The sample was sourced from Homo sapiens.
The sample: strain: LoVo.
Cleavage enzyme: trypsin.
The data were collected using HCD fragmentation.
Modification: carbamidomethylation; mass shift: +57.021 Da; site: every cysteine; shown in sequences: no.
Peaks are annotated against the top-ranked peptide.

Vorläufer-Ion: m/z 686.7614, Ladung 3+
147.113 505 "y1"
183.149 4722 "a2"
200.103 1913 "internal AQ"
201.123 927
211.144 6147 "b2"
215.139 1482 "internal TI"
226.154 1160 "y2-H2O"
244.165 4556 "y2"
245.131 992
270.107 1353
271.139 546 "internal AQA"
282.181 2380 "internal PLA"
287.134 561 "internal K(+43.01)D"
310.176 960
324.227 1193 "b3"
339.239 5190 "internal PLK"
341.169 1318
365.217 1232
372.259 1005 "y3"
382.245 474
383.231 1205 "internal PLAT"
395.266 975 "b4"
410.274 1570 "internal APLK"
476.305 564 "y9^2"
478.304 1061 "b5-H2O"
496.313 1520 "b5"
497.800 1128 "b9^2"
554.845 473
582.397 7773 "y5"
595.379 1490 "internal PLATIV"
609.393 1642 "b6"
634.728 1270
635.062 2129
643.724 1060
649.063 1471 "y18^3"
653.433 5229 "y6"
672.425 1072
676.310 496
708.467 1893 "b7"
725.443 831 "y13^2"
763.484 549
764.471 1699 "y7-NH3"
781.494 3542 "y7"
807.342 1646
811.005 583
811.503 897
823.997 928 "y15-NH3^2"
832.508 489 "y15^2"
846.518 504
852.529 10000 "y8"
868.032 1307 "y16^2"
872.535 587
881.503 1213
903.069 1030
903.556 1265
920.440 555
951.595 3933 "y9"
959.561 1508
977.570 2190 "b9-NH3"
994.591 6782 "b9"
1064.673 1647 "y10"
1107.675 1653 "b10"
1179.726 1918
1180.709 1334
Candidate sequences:
1) LPLATIVK(+43.01)DLVAQAPLKPK	99%
Molecular formula: C96H168N24O25
Precursor mass error: +0.5 ppm
Measured neutral mass: 2057.262 Da